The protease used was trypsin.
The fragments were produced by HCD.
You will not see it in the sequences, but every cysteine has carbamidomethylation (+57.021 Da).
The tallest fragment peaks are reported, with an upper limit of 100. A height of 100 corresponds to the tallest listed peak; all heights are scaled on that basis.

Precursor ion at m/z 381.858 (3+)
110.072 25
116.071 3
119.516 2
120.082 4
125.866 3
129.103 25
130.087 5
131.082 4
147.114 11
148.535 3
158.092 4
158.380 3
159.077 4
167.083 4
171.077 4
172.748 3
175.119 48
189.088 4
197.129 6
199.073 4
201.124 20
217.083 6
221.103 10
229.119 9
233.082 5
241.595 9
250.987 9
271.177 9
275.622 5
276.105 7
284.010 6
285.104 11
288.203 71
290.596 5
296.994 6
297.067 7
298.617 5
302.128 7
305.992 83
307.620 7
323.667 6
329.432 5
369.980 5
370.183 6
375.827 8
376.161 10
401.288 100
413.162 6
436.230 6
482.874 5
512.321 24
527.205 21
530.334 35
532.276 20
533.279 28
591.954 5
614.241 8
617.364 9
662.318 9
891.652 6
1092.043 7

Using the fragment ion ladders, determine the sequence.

Given a precursor m/z of 381.858 and a charge of 3+, the neutral mass equals 1142.552 Da.

The y series goes from the C-terminus, and its starting value is water plus a proton (19.018):
y1 175.119: +156.101 = R
y2 288.203: +113.084 = L/I
y3 401.288: +113.085 = L/I
y4 530.334: +129.046 = E
y5 617.364: +87.030 = S
From the final y ion to the whole peptide (MH+): 526.20 = an unread stretch

b series | from N-terminus | start H+ (1.007):
b2 285.104: +284.097 = a gap consistent with H + M(+15.99)
b3 413.162: +128.058 = Q
b4 527.205: +114.043 = N
b5 614.241: +87.036 = S

Result: [284.097]QNSELLR, incomplete where a mass is shown. L = Leu or Ile.

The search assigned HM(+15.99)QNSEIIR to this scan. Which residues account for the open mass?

The gap of 284.097 is HM(+15.99), calculated 284.094.
The peptide's calculated mass is 1142.550 Da.

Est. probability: 99%
Peak assignments: {"immonium H": 110.072, "y1-NH3": 158.092, "y1": 175.119, "int SE-CO": 189.088, "int SE-H2O": 199.073, "int SE": 217.083, "b2-CH4SO": 221.103, "y2-NH3": 271.177, "b2": 285.104, "y2": 288.203, "b5-H2O 2+": 298.617, "b5 2+": 307.620, "y3": 401.288, "b3": 413.162, "y4-H2O": 512.321, "b4": 527.205, "y4": 530.334, "b5": 614.241, "y5": 617.364}